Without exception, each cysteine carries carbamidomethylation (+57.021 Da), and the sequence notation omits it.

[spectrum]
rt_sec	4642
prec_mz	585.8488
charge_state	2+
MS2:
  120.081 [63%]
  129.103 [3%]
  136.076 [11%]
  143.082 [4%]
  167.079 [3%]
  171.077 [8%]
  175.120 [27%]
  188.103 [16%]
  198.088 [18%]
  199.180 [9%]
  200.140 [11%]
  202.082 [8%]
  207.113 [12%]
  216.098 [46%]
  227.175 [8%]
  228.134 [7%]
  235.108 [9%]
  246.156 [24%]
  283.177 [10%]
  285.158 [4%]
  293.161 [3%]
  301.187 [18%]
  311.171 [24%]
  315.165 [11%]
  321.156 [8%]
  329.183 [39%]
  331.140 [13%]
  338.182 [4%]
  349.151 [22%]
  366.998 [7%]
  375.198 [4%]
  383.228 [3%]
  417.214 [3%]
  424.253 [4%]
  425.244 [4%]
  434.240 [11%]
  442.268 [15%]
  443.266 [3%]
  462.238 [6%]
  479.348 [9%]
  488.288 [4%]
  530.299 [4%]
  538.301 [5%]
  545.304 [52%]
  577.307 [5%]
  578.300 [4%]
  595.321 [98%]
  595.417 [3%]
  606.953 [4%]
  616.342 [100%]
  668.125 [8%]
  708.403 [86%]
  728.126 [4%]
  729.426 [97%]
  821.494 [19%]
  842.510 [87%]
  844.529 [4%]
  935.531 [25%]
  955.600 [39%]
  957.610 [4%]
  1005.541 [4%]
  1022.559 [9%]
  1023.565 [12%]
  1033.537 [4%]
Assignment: NTLLIAGLQ[Deamidated]AR
Estimated confidence: 99%
Also possible: none
PTMs: deamidation on Q9
Error: +5.3 ppm
Share of listed intensity explained: 53%
Source protein: Dolichyl-diphosphooligosaccharide--protein glycosyltransferase 48 kDa subunit (DDOST, P39656)
Protein positions: 240-250
Organism: Homo sapiens
Measured neutral mass: 1169.683 Da
Residues the ladder does not order: N1-T2
Peaks accounted for: 175.120 -> y1 | 188.103 -> a2 | 198.088 -> b2-H2O | 199.180 -> int LL-CO | 216.098 -> b2 | 227.175 -> int LL | 246.156 -> y2 | 301.187 -> a3 | 311.171 -> b3-H2O | 329.183 -> b3 | 375.198 -> y3 | 424.253 -> b4-H2O | 425.244 -> b4-NH3 | 442.268 -> b4 | 488.288 -> y4 | 545.304 -> y5 | 616.342 -> y6 | 729.426 -> y7 | 842.510 -> y8 | 955.600 -> y9
Looks chimeric with: FSNLLGTVYR (2+, m/z 585.32): 235.108 -> b2 | 338.182 -> y2 | 349.151 -> b3 | 462.238 -> b4 | 538.301 -> y4 | 595.321 -> y5 | 708.403 -> y6 | 821.494 -> y7 | 935.531 -> y8 | 1022.559 -> y9

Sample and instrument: The sample comes from Homo sapiens. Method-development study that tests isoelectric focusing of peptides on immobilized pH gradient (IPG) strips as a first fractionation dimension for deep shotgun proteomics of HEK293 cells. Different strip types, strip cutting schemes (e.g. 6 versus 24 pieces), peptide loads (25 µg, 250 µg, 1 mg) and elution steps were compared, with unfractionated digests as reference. The proteins had been digested by trypsin. How were the ions fragmented? By HCD.